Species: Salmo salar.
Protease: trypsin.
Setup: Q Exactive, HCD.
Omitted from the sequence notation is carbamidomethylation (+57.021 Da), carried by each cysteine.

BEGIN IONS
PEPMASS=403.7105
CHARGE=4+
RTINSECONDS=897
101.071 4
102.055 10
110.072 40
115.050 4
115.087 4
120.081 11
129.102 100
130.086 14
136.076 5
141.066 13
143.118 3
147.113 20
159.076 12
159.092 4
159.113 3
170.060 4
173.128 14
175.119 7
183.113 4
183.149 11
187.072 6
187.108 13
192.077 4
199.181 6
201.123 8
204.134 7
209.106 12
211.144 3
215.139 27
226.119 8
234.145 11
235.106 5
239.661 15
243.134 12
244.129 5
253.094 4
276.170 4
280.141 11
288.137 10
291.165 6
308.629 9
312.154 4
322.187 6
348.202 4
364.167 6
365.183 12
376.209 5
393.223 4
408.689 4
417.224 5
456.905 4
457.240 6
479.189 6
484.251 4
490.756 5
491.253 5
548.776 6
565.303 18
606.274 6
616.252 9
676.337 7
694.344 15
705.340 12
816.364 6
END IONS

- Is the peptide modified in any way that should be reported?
  Negative.

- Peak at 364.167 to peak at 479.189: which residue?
  The residue matching the gap of 115.022 is aspartate (D), residue mass 115.027.

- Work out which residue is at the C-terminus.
  Residue: lysine (K).

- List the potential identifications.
  DKPLKDVSIHDCGK
ID confidence: confident, 99%

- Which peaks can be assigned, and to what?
  147.113 → y1
204.134 → y2
364.167 → y3
479.189 → y4
616.252 → y5
308.629 → y5^2
816.364 → y7
408.689 → y7^2
456.905 → y12^3
244.129 → b2
129.102 → y1-18
130.086 → y1-17
187.108 → y2-17
676.337 → y12-17^2
226.119 → b2-18
110.072 → Imm-H
457.240 → y12^3 isotope

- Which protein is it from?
  Peptidyl-prolyl cis-trans isomerase (PPIB, B5XGM5), residues 191 to 204.

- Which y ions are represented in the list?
  y1, y2, y3, y4, y5, y7 and y12.

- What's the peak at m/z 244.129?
  m/z 244.129 is assigned as b2, that is, the first 2 residues (DK), charge 1+.

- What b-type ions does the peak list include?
  b2.